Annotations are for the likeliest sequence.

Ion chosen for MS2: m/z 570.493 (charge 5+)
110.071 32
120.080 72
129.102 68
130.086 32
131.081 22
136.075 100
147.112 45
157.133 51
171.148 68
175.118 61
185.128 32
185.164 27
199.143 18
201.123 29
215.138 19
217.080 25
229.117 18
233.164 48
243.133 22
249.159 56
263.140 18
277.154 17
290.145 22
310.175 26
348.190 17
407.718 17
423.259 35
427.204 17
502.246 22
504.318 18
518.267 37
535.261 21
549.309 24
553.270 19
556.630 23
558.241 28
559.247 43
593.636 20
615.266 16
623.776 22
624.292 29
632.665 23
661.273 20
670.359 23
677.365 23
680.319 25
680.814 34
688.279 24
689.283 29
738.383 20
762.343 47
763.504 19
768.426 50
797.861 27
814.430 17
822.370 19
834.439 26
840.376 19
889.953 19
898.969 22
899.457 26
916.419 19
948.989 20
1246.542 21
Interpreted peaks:
| m/z | ion |
|---|---|
| 147.112 | y1 |
| 423.259 | y3 |
| 763.504 | y6 |
| 834.439 | y14^2 |
| 556.630 | y14^3 |
| 898.969 | y15^2 |
| 632.665 | y16^3 |
| 670.359 | y17^3 |
| 553.270 | b6 |
| 840.376 | b9 |
| 129.102 | y1-H2O |
| 130.086 | y1-NH3 |
| 504.318 | y4-H2O |
| 889.953 | y15-H2O^2 |
| 535.261 | b6-H2O |
| 822.370 | b9-H2O |
| 131.081 | a2 |
| 110.071 | immonium H |
| 136.075 | immonium Y |
ID: SAGHSLASELVESHDGHEEIIKVYLK (90%)
Modified residues: none; Chemical formula: C125H198N34O42; Monoisotopic mass: 2847.4403 Da; Intensity explained: 31%; Backbone bonds with an ion: 8 of 25; Source protein: Tuftelin (TUFT1, Q9NNX1); Location: 58-83; Organism: Homo sapiens; Residues the ladder does not order: S1-L6, A7-E9, S13-I20, I21-V23, Y24-L25

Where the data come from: The specimen is from Homo sapiens. The peptide ions were fragmented by HCD.